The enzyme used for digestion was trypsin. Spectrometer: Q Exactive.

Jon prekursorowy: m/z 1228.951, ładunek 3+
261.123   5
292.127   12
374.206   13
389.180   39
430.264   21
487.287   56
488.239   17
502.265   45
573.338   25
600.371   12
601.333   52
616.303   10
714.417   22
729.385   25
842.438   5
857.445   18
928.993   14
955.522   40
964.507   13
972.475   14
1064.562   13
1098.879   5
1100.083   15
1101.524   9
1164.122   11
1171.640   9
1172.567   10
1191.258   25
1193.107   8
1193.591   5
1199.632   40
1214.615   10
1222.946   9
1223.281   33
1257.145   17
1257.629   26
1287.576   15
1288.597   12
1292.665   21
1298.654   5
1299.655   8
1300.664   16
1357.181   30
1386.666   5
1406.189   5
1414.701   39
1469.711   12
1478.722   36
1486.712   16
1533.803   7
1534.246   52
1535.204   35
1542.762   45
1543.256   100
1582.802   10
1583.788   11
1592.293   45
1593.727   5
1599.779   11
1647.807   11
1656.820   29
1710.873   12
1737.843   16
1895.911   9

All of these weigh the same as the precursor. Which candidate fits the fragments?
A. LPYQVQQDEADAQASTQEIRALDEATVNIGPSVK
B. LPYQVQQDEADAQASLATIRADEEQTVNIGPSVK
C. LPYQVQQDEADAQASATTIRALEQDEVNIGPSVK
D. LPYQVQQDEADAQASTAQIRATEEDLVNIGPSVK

B fits best.

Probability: 0.99
Peak identities: int PY at 261.123, int YQ at 292.127, b3+ at 374.206, int PYQ at 389.180, y4+ at 430.264, y5+ at 487.287, b4+ at 502.265, a5+ at 573.338, y6+ at 600.371, b5+ at 601.333, y7+ at 714.417, b6+ at 729.385, b7+ at 857.445, y17++ at 928.993, y18++ at 964.507, b8+ at 972.475, y20++ at 1064.562, y21++ at 1100.083, b9+ at 1101.524, y22++ at 1164.122, y11+ at 1171.640, b10+ at 1172.567, y33+++ at 1191.258, b22++ at 1193.107, y23++ at 1199.632, parent-H2O+++ at 1222.946, parent-NH3+++ at 1223.281, y24++ at 1257.145, b23++ at 1257.629, b11+ at 1287.576, y25++ at 1292.665, y12+ at 1300.664, y26++ at 1357.181, y27-NH3++ at 1406.189, y27++ at 1414.701, y14-NH3+ at 1469.711, y28++ at 1478.722, y14+ at 1486.712, b28-H2O++ at 1534.246, y29++ at 1542.762, b28++ at 1543.256, y30-NH3++ at 1583.788, y30++ at 1592.293, b29++ at 1599.779, y31-NH3++ at 1647.807, y32++ at 1737.843